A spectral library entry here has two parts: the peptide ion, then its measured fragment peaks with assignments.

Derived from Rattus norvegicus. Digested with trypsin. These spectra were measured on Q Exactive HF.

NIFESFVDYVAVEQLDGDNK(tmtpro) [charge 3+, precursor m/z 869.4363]
110.071 : 76
120.081 : 668 = Imm-F
136.076 : 474 = Imm-Y
143.118 : 111 = int VA-CO
155.082 : 67
155.118 : 107
159.092 : 86
171.113 : 129 = int VA
175.119 : 103
183.113 : 100
183.149 : 64
197.128 : 91
200.103 : 50
200.139 : 758 = a(2)
201.123 : 82 = int VE-CO
215.139 : 54
217.082 : 57 = int ES
226.119 : 59
228.134 : 309 = b(2)
229.118 : 130 = int VE
230.170 : 154
233.180 : 55
240.098 : 189 = int EQ-H2O
249.123 : 71 = int FE-CO
258.108 : 169 = int EQ
277.118 : 142 = int FE
279.098 : 61 = int DY
305.214 : 251 = tag ion
323.226 : 77
325.187 : 56
326.169 : 80
346.140 : 75 = int FES-H2O
348.256 : 205
357.177 : 124 = int VEQ
364.150 : 84 = int FES
375.203 : 148 = b(3)
378.166 : 113 = int VDY
388.289 : 301
416.216 : 53
418.299 : 111
428.214 : 55 = int AVEQ
449.203 : 144 = int SFVD
451.320 : 999 = y(1)
504.247 : 82 = b(4)
548.272 : 61
548.338 : 82 = y(2)-NH3
548.373 : 100
564.403 : 286
565.364 : 459 = y(2)
580.361 : 104
591.279 : 53 = b(5)
594.258 : 59
635.442 : 167
672.405 : 75
675.399 : 119
680.390 : 162 = y(3)
693.331 : 95
713.289 : 68
720.334 : 80 = b(6)-H2O
720.386 : 70 = y(4)-NH3
725.316 : 69
737.411 : 652 = y(4)
738.349 : 57 = b(6)
766.406 : 107
781.445 : 60
785.490 : 81
788.484 : 117
812.451 : 108
834.427 : 70 = y(5)-H2O
835.414 : 96 = y(5)-NH3
838.414 : 64
849.454 : 54
852.438 : 781 = y(5)
867.460 : 75
872.489 : 71
876.353 : 71
884.558 : 53
907.430 : 107
921.533 : 59
948.514 : 85
952.441 : 92 = b(8)
953.443 : 134
965.523 : 344 = y(6)
975.420 : 75
985.605 : 195
988.638 : 56
989.632 : 110
997.515 : 117
1074.558 : 58
1076.559 : 123 = y(7)-NH3
1084.677 : 53
1093.583 : 138 = y(7)
1115.500 : 189 = b(9)
1163.606 : 105
1205.613 : 58
1222.626 : 160 = y(8)
1234.641 : 71
1321.685 : 74 = y(9)
1392.732 : 55 = y(10)
2211.155 : 99
Confidence: very strong, 99%

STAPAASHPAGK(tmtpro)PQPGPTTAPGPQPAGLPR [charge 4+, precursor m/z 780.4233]
115.086 : 33 = int AA-CO
116.070 : 21
141.102 : 22 = int AP-CO
143.081 : 19 = int AA
155.081 : 43 = int PG
161.092 : 21 = a(2)
169.097 : 25 = int AP
171.076 : 117 = b(2)-H2O
189.087 : 26 = b(2)
198.123 : 19 = int PQ-CO
226.118 : 88 = int PQ
240.134 : 16 = int APA
242.113 : 71 = b(3)-H2O
255.146 : 28 = y(2)-NH3
264.134 : 14
269.161 : 33
272.172 : 31 = y(2)
283.140 : 18 = int QPG
309.156 : 14
327.167 : 15 = int PAAS
335.171 : 42
352.198 : 28
353.182 : 24 = int PGPT
380.193 : 70 = int PQPG
418.208 : 19
436.221 : 16
442.276 : 30 = y(4)
464.225 : 45 = int PAASH
481.240 : 14 = b(6)-H2O
507.255 : 27
513.314 : 31 = y(5)
525.267 : 14 = int PGPTTA
610.367 : 483 = y(6)
658.420 : 58 = int K(tmtpro)PQ
695.347 : 22 = a(8)
705.330 : 29 = b(8)-H2O
718.388 : 16
721.399 : 34 = y(7)-NH3
723.343 : 42 = b(8)
738.426 : 28 = y(7)
818.451 : 19 = y(8)-NH3
835.478 : 180 = y(8)
882.980 : 14
883.532 : 78 = int PAGK(tmtpro)PQ
892.499 : 179 = y(9)
972.525 : 42 = y(10)-NH3
989.552 : 999 = y(10)
1037.607 : 24
1060.589 : 70 = y(11)
1121.639 : 83
1161.637 : 35 = y(12)
1192.676 : 25
1235.711 : 14
1262.685 : 16 = y(13)
1318.750 : 38
1346.749 : 217
1359.740 : 23 = y(14)
1380.755 : 93 = b(12)
1389.783 : 29
1407.791 : 29
1417.787 : 74
1500.824 : 117
1513.812 : 39 = y(16)
1526.838 : 14
1543.848 : 30
1571.857 : 41
1577.870 : 28 = a(14)
1587.855 : 13 = b(14)-H2O
1605.866 : 195 = b(14)
1613.871 : 20
1631.881 : 20
1666.897 : 17
1680.913 : 26
1684.908 : 20 = b(15)-H2O
1698.923 : 31
1737.931 : 17
1755.948 : 28
1759.940 : 87 = b(16)
1763.948 : 32
1781.963 : 84
1799.972 : 32
1826.982 : 23
1834.983 : 28
1843.011 : 22
1852.998 : 83
1871.009 : 69
1924.036 : 17
1940.035 : 29 = b(18)-H2O
1997.063 : 15
2015.071 : 22
2023.068 : 33
2041.076 : 60 = b(19)-H2O
2059.089 : 45 = b(19)
2086.101 : 23
2102.130 : 33 = a(20)
2112.115 : 62 = b(20)-H2O
2130.124 : 79 = b(20)
2284.202 : 19 = b(22)
2396.338 : 22 = y(22)
2859.552 : 32 = y(27)
Confidence: very strong, 99%